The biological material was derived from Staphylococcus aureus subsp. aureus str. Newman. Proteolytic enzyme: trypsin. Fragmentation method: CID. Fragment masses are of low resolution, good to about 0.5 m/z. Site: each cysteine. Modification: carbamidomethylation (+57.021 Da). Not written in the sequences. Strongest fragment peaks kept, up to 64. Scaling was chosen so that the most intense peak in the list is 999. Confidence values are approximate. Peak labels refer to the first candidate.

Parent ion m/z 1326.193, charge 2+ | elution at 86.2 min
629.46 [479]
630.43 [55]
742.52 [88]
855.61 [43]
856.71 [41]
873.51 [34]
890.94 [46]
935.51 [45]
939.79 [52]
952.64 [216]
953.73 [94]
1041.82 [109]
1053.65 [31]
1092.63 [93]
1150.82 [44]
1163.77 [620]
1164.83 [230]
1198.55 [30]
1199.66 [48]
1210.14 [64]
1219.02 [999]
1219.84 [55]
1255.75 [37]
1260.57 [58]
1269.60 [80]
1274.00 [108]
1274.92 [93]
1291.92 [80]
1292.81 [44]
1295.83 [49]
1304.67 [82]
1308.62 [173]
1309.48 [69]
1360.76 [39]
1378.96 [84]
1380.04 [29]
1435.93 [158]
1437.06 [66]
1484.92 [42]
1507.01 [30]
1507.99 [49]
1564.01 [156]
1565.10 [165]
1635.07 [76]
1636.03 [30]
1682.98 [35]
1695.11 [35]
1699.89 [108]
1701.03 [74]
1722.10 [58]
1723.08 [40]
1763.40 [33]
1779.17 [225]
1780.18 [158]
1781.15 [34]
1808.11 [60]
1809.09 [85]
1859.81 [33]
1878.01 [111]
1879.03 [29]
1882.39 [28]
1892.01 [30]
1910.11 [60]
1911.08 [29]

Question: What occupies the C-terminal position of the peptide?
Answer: R, arginine.

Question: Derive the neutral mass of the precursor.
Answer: 2650.371 Da, obtained as 2 × (m/z − 1.00728).

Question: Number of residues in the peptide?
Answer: A total of 27 residues.

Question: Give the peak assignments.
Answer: 629.46 y5; 742.52 y6; 952.64 y8; 1163.77 y10; 1291.92 y11; 1378.96 y12; 1435.93 y13; 1507.01 y14; 1564.01 y15; 1635.07 y16; 1722.10 y17; 1779.17 y18; 1878.01 y19; 939.79 y19(2+); 1041.82 y21(2+); 1219.02 y25(2+); 1269.60 y26(2+); 873.51 b9; 1360.76 b16; 1699.89 b19; 1910.11 b21; 935.51 y8-NH3; 1199.66 b14-NH3; 1255.75 b15-H2O; 1682.98 b19-NH3; 1892.01 b21-H2O; 1274.00 y11-H2O or b15; 630.43 y5 M+1; 953.73 y8 M+1; 1164.83 y10 M+1; 1292.81 y11 M+1; 1380.04 y12 M+1; 1437.06 y13 M+1; 1565.10 y15 M+1; 1636.03 y16 M+1; 1701.03 b19 M+1; 1723.08 y17 M+1; 1780.18 y18 M+1; 1879.03 y19 M+1; 1911.08 b21 M+1

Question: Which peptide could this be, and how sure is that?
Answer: NTPGVTGFVGSAGAGSKPNPLLPEEVR
P(correct): 0.99

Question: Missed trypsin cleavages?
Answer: No site was missed.